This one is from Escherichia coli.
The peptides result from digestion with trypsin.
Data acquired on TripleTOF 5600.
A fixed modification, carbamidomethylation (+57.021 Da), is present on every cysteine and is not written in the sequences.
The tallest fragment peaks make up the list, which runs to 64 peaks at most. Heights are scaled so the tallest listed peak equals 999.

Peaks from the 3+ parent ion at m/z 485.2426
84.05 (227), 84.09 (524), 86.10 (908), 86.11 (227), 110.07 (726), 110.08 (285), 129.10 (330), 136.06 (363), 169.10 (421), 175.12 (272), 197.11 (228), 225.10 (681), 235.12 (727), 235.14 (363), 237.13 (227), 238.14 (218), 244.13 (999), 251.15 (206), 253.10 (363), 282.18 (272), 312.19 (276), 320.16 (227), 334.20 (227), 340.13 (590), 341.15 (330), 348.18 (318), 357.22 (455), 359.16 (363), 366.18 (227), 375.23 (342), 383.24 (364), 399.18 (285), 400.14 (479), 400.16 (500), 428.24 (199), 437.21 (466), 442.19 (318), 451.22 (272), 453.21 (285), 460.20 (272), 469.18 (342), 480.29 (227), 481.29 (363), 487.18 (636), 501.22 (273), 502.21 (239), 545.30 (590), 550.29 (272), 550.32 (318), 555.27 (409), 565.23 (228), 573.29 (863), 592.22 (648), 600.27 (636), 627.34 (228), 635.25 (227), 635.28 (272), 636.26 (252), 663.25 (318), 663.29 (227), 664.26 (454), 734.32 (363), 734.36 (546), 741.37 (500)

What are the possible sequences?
{"KDDTIPAIISHDE": "near certain"}

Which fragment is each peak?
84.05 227 E-18 immonium
84.09 524 ?
86.10 908 L/I immonium
86.11 227 ?
110.07 726 H immonium
110.08 285 ?
129.10 330 ?
136.06 363 ?
169.10 421 ?
175.12 272 ?
197.11 228 ?
225.10 681 ?
235.12 727 ?
235.14 363 ?
237.13 227 ?
238.14 218 ?
244.13 999 b2
251.15 206 ?
253.10 363 ?
282.18 272 ?
312.19 276 int TIP
320.16 227 ?
334.20 227 ?
340.13 590 int SHD
341.15 330 b3-18
348.18 318 y6-18(2+)
357.22 455 ?
359.16 363 b3
366.18 227 ?
375.23 342 ?
383.24 364 ?
399.18 285 ?
400.14 479 y3
400.16 500 ?
428.24 199 ?
437.21 466 ?
442.19 318 b4-18
451.22 272 ?
453.21 285 int ISHD
460.20 272 b4
469.18 342 y4-18
480.29 227 ?
481.29 363 ?
487.18 636 y4
501.22 273 ?
502.21 239 ?
545.30 590 a5
550.29 272 ?
550.32 318 ?
555.27 409 b5-18
565.23 228 ?
573.29 863 b5
592.22 648 ?
600.27 636 y5
627.34 228 ?
635.25 227 ?
635.28 272 ?
636.26 252 ?
663.25 318 ?
663.29 227 ?
664.26 454 ?
734.32 363 ?
734.36 546 ?
741.37 500 b7